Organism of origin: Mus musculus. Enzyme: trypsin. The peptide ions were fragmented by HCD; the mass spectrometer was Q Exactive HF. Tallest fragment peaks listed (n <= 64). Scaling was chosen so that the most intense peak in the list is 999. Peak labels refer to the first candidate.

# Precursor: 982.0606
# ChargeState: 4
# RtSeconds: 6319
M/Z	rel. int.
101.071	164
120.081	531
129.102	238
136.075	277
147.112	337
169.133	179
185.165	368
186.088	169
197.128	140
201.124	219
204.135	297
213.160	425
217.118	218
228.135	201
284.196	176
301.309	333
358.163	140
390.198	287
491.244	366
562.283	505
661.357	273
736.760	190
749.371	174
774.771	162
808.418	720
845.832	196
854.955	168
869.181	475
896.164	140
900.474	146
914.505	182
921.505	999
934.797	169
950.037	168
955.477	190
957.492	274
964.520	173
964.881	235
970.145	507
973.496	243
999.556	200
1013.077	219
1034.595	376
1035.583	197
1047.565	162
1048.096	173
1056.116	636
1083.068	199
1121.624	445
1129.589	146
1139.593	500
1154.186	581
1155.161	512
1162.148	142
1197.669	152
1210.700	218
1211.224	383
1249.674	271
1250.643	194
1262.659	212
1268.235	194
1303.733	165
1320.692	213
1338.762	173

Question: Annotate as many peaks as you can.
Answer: y1 +K (147.112); y2 +G (204.135); y4 +GE (390.198); y5 +T (491.244); y6 +A (562.283); y7 +V (661.357); y8 +F (808.418); y9 +I (921.505); y10 +I (1034.595); y11 +S (1121.624); y12 +Q (1249.674); y13 +A (1320.692); b2 +IV (213.160); b3 +A (284.196); b19(2+) (999.556); b20(2+) +L (1056.116); b21(3+) +P (736.760); b22(2+) +V (1154.186); b23(2+) +L (1210.700); b25(3+) +NA (869.181); b26(2+) +A (1338.762); y1-H2O (129.102); a2 (185.165); int(PV-CO) (169.133); int(NA) (186.088); int(PV) (197.128); int(IS) (201.124); int(LN) (228.135); immonium Q (101.071); immonium F (120.081)

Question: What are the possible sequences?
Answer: {"IVAPISDSPKPPPQRVTLTLPVLNAAQSIIFVATGEGK": "99%"}

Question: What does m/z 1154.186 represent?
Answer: The ion b22(2+) accounts for m/z 1154.186: the first 22 residues (IVAPISDSPKPPPQRVTLTLPV), charge 2+.

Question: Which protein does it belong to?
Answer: 6-phosphogluconolactonase (Pgls, Q9CQ60), residues 171 to 208.

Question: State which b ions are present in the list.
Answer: b2, b3, b19, b20, b21, b22, b23, b25 and b26.

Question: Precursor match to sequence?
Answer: Calc. m/z 982.0595, error +1.1 ppm.